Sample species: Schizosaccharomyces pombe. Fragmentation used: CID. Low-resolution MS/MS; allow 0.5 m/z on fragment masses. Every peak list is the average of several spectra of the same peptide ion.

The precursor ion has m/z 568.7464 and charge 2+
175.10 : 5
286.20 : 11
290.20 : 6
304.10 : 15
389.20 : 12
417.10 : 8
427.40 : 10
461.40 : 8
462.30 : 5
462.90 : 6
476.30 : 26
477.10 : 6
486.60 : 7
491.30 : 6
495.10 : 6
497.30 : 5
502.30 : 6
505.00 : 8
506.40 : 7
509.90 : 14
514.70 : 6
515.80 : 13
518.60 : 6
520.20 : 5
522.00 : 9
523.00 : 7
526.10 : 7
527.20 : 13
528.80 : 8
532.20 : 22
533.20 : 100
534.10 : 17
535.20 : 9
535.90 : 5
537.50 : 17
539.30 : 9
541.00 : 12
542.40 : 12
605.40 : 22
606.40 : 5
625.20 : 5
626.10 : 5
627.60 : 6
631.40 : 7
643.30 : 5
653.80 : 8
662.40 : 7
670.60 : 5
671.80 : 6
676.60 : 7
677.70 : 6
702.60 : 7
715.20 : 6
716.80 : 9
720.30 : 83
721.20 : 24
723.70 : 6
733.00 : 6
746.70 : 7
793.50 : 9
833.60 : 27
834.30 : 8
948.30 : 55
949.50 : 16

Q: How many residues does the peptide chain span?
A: Peptide length = 9 residues.

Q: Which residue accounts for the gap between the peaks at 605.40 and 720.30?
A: The observed gap, 114.90, agrees with the residue mass of aspartate (D), 115.03.

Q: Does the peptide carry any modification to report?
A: No, none to report.

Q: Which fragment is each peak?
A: 175.10 is y1, 286.20 is b3-H2O, 290.20 is y2, 304.10 is b3, 389.20 is a4, 417.10 is b4 or y6++, 476.30 is y3, 477.10 is y3 13C, 532.20 is b5, 605.40 is y4, 606.40 is y4 13C, 643.30 is b6-H2O, 720.30 is y5, 721.20 is y5 13C, 833.60 is y6, 948.30 is y7

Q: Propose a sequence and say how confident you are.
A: {"STDIDEWDR": 0.99}

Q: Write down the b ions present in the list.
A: b3 and b5.

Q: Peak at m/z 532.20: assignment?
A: m/z 532.20 is due to b5, that is, the first 5 residues (STDID), charge 1+.

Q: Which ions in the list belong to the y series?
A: y1, y2, y3, y4, y5, y6 and y7.

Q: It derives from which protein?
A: Suppressor of kinetochore protein 1 (skp1, Q9Y709), residues 80 to 88.